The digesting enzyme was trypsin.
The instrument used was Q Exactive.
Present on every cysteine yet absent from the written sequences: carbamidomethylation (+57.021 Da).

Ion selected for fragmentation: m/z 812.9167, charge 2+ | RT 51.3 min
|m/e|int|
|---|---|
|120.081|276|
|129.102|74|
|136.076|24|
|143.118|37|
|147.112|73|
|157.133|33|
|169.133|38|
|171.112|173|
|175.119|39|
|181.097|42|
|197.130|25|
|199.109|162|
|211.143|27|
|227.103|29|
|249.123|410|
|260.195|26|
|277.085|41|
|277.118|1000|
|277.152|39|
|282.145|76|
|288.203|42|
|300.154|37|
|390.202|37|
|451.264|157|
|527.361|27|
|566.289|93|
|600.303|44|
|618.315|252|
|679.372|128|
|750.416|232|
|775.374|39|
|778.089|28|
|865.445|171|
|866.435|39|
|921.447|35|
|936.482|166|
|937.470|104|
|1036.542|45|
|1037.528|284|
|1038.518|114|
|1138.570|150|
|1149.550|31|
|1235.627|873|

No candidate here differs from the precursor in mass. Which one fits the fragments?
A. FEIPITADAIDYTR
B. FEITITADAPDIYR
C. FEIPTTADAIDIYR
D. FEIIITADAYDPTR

Choice C, FEIPTTADAIDIYR. The number of matched b and y ions is 6 for A, 7 for B, 13 for C and 5 for D.

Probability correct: 99%
Identified fragments:
120.081	Imm-F
136.076	Imm-Y
171.112	int(PT-CO)
175.119	y1
181.097	int(PT-H2O)
199.109	int(PT)
211.143	int(IP)
249.123	a2
277.118	b2
277.152	int(IY)
282.145	int(PTT-H2O)
300.154	int(PTT)
390.202	b3
451.264	y3
566.289	y4
618.315	y11²⁺
679.372	y5
750.416	y6
865.445	y7
936.482	y8
1037.528	y9
1138.570	y10
1235.627	y11